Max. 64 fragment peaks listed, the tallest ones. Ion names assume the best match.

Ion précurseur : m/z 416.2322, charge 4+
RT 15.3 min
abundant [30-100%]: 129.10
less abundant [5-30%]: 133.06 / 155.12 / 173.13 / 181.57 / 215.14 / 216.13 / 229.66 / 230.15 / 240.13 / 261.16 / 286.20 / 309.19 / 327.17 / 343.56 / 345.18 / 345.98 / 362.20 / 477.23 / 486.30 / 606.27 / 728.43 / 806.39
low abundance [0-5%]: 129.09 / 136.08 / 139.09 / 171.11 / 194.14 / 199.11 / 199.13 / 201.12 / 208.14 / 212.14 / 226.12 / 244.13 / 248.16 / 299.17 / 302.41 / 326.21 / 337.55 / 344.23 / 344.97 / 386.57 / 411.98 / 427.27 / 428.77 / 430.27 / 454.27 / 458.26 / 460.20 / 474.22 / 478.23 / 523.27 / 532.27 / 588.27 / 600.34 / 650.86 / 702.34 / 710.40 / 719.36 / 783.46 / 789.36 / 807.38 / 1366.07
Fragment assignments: 133.06: y1, 261.16: y2, 362.20: y3, 477.23: y4, 606.27: y5, 719.36: y6, 806.39: y7, 532.27: y9^2, 216.13: b2, 344.23: b3, 208.14: b4^2, 486.30: b5, 728.43: b7, 428.77: b8^2, 650.86: b12^2, 244.13: y2-17, 345.18: y3-17, 460.20: y4-17, 588.27: y5-18, 702.34: y6-17, 789.36: y7-17, 523.27: y9-18^2, 199.11: b2-17, 199.13: b4-18^2, 411.98: prec-17^4, 458.26: internal-LEKS, 474.22: internal-EDTK
Candidate peptides:
  SKKAALEKSLEDTKN - 0.99
Matched intensity: 34%; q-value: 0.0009; From protein: Keratin, type I cytoskeletal 9 (KRT9, P35527); Position in protein: 389-403; Termini: one end was not made by the enzyme

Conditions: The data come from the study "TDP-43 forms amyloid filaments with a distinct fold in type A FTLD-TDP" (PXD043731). Material from Homo sapiens was analysed. The proteins were cleaved with chymotrypsin. Setup: Orbitrap Eclipse, HCD.